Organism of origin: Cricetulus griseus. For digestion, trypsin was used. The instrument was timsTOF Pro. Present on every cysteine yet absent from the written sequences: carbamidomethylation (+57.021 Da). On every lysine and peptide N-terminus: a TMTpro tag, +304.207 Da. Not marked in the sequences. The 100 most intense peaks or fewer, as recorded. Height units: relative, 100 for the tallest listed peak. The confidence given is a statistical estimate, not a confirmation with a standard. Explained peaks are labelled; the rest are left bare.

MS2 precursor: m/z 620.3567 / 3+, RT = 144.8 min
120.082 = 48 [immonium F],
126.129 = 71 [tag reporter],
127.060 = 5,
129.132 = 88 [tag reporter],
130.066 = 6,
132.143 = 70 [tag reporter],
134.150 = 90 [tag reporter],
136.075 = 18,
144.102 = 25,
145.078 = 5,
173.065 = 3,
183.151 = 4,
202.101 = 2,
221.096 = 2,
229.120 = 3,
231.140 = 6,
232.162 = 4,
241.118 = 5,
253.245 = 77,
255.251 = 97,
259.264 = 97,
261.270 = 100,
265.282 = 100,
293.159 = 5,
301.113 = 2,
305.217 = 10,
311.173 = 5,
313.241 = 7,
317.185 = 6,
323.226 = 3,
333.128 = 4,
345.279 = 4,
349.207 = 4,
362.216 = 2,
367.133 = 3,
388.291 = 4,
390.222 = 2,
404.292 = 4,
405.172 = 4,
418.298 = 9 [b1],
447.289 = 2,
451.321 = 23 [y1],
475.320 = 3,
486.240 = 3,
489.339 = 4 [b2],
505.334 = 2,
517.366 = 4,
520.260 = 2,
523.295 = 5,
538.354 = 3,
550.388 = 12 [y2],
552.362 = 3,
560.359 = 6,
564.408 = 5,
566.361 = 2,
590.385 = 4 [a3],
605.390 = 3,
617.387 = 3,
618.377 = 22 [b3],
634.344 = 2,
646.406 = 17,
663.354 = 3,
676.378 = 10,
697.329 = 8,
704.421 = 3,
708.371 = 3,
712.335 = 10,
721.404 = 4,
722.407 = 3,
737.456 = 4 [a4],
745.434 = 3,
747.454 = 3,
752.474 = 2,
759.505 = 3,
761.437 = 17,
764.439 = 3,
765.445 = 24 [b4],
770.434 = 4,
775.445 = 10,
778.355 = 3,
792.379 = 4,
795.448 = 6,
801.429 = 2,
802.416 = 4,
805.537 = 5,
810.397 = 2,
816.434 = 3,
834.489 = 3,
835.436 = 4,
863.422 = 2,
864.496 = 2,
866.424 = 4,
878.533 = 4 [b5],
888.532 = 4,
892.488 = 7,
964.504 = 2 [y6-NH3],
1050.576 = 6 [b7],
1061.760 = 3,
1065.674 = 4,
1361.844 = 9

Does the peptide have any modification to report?
None.

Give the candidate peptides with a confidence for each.
#1 LAEFLGDQMVK | secure, 99%

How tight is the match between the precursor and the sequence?
Computed m/z 620.3579, giving -2.0 ppm error.

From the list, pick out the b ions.
b1, b2, b3, b4, b5 and b7.